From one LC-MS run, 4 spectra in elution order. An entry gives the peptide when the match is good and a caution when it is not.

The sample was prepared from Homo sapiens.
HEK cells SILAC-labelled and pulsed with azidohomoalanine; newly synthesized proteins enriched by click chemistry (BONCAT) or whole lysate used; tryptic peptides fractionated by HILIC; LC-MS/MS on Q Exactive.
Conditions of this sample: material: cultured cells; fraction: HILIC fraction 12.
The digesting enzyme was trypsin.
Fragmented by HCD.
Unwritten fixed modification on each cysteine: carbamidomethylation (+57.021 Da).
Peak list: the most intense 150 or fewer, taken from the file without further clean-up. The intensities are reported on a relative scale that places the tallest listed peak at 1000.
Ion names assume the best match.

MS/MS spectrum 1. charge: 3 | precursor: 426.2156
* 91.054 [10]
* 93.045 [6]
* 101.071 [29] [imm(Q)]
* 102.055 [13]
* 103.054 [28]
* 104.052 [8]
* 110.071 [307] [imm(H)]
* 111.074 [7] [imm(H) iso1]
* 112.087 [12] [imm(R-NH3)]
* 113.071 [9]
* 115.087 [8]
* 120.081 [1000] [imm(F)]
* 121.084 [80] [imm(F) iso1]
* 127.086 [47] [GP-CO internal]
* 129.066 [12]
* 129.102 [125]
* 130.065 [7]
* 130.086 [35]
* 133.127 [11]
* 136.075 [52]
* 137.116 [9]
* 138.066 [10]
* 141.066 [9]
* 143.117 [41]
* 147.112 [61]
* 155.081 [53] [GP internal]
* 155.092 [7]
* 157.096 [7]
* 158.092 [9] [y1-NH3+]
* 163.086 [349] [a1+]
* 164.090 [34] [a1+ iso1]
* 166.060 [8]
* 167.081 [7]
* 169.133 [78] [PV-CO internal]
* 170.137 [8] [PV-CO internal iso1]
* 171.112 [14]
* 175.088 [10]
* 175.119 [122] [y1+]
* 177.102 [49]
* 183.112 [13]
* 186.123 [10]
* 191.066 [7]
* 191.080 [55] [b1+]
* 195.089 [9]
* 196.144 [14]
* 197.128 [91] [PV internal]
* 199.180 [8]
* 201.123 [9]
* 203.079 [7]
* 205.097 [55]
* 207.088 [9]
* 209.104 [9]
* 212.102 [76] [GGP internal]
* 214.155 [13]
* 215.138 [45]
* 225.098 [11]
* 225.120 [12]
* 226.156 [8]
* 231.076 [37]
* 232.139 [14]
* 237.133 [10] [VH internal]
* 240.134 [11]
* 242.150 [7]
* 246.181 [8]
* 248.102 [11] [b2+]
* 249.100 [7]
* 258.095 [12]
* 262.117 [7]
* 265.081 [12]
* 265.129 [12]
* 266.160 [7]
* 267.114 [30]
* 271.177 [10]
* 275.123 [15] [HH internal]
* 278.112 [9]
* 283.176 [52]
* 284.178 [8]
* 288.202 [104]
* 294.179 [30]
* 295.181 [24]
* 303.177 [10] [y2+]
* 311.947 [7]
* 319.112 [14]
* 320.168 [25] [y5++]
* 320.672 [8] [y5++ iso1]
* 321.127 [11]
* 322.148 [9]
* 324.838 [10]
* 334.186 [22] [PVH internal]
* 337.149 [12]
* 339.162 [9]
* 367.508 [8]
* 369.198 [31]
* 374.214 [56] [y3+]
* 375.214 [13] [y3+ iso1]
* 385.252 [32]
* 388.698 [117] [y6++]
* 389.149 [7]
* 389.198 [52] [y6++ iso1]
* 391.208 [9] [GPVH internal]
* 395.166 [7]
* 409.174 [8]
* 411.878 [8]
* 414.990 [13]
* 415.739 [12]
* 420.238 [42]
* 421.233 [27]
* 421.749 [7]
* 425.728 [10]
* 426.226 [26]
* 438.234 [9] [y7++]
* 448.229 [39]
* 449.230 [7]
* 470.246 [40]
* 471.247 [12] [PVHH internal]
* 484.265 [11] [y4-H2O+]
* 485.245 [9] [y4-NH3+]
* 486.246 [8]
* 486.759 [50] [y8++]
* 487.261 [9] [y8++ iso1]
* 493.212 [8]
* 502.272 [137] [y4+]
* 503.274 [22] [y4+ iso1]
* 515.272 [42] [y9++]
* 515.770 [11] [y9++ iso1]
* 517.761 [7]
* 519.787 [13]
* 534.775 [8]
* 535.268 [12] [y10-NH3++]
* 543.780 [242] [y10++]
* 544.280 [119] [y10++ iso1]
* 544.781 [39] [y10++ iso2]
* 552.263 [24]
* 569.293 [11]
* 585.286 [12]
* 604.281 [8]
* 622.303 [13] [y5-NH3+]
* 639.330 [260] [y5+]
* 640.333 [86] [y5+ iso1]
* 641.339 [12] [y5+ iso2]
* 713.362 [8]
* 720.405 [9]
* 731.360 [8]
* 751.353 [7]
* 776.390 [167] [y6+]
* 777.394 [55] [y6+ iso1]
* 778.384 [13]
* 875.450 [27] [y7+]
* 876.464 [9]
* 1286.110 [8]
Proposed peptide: (+43.01)-FGGPVHHQAQR (secure)
PTMs: carbamylation on the N-terminus; Calculated monoisotopic mass: 1275.6221 Da; Source protein: ELAV-like protein 1 (ELAVL1, Q15717); Protein's organism: Homo sapiens; Stretches of unproven order: none

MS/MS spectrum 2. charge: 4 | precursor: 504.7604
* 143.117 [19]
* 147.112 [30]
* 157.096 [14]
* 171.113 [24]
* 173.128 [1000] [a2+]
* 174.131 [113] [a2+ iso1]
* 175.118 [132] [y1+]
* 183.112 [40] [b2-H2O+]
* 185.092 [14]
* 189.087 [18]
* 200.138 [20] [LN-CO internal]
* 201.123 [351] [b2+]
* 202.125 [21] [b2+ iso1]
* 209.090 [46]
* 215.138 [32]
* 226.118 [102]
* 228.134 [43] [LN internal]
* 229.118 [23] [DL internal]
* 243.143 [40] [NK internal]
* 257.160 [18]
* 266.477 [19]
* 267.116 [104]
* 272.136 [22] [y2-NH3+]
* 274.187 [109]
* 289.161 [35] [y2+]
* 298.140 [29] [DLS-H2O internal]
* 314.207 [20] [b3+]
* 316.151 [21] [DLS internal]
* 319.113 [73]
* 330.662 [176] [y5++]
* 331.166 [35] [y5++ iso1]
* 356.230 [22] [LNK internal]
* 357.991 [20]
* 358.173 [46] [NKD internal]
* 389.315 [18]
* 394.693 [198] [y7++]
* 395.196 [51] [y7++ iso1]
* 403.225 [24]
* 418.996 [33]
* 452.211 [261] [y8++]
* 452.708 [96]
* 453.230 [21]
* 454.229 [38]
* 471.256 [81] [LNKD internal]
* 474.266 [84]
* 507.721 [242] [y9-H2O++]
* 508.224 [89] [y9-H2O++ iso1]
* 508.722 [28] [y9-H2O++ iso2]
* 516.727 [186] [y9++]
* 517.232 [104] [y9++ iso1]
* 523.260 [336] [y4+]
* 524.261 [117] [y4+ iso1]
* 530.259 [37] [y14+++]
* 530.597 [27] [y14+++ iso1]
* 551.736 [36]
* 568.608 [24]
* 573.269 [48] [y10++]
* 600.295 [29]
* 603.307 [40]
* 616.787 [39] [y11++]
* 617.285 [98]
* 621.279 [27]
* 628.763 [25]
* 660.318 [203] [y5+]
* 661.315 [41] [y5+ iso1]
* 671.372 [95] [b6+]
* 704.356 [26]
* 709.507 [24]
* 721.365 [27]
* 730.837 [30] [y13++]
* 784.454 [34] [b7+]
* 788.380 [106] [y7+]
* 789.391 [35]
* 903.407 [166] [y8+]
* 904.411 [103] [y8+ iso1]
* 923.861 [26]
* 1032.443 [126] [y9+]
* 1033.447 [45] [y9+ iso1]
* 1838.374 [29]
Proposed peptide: SLLNKDLSLEN(+0.98)GAHAYNR (secure)
PTMs: deamidation on N11; Calculated monoisotopic mass: 2015.0072 Da; Source protein: DNA (cytosine-5)-methyltransferase 1 (DNMT1, P26358); Protein's organism: Homo sapiens; Stretches of unproven order: S1-L2, G12-A13, A15-Y16

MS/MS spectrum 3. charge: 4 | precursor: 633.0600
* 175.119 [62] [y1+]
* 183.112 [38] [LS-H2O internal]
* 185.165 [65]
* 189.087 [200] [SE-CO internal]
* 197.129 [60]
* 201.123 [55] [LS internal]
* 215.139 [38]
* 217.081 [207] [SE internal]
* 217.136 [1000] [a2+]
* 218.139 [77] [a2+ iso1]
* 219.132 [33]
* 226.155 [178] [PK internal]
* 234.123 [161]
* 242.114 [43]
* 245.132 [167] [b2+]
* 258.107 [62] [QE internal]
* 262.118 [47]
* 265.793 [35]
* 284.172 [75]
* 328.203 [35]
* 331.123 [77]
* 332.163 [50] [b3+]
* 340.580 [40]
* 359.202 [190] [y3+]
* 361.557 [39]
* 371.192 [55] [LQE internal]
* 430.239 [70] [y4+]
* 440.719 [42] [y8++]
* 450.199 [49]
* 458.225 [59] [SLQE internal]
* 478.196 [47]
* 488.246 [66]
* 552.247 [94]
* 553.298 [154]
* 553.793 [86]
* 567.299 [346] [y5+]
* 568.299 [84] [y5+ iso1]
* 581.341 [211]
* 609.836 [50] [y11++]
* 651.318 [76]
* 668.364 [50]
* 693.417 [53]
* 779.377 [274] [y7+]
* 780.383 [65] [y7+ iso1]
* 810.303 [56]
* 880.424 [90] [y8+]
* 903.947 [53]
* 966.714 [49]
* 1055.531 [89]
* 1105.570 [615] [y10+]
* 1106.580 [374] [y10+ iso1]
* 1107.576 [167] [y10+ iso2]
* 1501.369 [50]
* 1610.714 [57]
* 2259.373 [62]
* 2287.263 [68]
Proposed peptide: MLSEN(+0.98)FMSLQEIPKTPDHAPSR (favoured) or MLSENFMSLQEIPKTPDHAPSR with an M+1 precursor (outside chance) or MLSENFMSLQ(+0.98)EIPKTPDHAPSR (outside chance)
Source protein: DNA-directed RNA polymerase III subunit RPC3 (POLR3C, Q9BUI4); Protein's organism: Homo sapiens

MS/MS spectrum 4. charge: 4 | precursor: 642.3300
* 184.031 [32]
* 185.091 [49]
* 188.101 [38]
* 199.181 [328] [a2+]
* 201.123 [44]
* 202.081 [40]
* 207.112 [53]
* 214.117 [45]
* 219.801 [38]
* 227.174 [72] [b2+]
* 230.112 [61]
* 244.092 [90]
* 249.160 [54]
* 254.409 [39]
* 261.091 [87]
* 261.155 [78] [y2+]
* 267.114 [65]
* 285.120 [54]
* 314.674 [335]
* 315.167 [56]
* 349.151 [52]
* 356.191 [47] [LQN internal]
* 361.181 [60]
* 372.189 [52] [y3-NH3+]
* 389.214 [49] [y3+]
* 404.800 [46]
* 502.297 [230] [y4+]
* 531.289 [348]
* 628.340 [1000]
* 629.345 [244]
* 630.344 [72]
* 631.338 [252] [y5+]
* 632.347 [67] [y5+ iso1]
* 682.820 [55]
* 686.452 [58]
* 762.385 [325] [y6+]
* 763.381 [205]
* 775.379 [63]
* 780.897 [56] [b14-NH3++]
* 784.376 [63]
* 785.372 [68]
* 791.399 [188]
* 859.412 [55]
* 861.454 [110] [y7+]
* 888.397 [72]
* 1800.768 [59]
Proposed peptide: LLDQGEDLRHGLETQVMELQNK (probable)
PTMs: none; Calculated monoisotopic mass: 2565.2857 Da; Source protein: Cingulin (CGN, Q9P2M7); Protein's organism: Homo sapiens; Stretches of unproven order: D3-Q15, N21-K22